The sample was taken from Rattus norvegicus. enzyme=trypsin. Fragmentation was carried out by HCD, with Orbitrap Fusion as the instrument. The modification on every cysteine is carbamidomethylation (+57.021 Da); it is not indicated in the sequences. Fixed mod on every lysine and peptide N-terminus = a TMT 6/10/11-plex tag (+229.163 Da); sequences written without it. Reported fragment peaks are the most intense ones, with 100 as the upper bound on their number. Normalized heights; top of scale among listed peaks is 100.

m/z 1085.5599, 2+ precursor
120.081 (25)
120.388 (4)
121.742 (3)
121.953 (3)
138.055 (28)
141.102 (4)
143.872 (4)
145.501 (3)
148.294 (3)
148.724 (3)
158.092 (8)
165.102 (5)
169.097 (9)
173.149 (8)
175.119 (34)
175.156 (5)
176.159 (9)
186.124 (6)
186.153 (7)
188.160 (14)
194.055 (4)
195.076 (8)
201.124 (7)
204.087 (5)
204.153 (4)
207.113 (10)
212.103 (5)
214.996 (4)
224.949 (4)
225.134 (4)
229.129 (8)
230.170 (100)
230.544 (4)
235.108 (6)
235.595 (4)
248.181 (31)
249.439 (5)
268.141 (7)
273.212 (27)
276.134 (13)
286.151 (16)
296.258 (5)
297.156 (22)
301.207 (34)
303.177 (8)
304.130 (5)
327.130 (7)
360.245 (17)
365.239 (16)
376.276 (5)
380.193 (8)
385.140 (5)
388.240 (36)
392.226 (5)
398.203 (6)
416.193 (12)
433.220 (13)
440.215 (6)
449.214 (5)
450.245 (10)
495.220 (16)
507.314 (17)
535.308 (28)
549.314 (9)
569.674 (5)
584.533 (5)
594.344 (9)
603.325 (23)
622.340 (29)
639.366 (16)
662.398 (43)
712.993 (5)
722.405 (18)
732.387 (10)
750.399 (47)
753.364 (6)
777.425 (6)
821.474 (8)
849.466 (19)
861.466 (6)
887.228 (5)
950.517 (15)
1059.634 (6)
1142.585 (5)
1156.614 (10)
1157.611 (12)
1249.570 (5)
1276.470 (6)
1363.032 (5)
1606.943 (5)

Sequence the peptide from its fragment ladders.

Converting the precursor at m/z 1085.5599 (2+) to neutral mass gives 2169.105 Da.

Beginning at water plus a proton (19.018), read the y ions from the C-terminus:
y1 175.119: +156.101 = R
y2 303.177: +128.058 = Q
y3 450.245: +147.068 = F
y4 549.314: +99.069 = V
y5 662.398: +113.084 = L/I
y6 777.425: +115.027 = D
Last y ion to whole peptide (MH+): 1392.69 = a gap of unknown composition

Starting from a proton (1.007), the b series reads from the N-terminus:
b1 301.207: +300.200 = A with the terminal +229.16
b2 388.240: +87.033 = S
b3 535.308: +147.068 = F
b4 622.340: +87.032 = S
b5 750.399: +128.059 = Q
b6 849.466: +99.067 = V
b7 950.517: +101.051 = T

b 950.517 plus y 777.425 differs from the neutral mass plus two protons by 443.18 = a gap of unknown composition

Combined: ASFSQVT[gap 443.18]DLVFQR. These steps give only the mass of each gap. L = Leu or Ile.

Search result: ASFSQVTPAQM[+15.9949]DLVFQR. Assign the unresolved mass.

443.18: PAQM[+15.9949], 443.184 by calculation
Peptide mass: 2169.109 Da (calculated).

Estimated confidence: secure
Ion assignments:
120.081 → F immonium
141.102 → internal PA-CO
158.092 → y1-NH3
169.097 → internal PA
175.119 → y1
201.124 → internal VT
207.113 → internal SF-CO
230.170 → cleaved tag
235.108 → internal SF
273.212 → a1
276.134 → internal FQ
286.151 → y2-NH3
297.156 → internal PAQ
301.207 → b1
303.177 → y2
360.245 → a2
388.240 → b2
398.203 → internal TPAQ
433.220 → y3-NH3
450.245 → y3
507.314 → a3
535.308 → b3
549.314 → y4
594.344 → a4
622.340 → b4
662.398 → y5
722.405 → a5
732.387 → b5-H2O
750.399 → b5
777.425 → y6
821.474 → a6
849.466 → b6
950.517 → b7
1156.614 → y10-CH4SO
1157.611 → y10-CH4SO isotope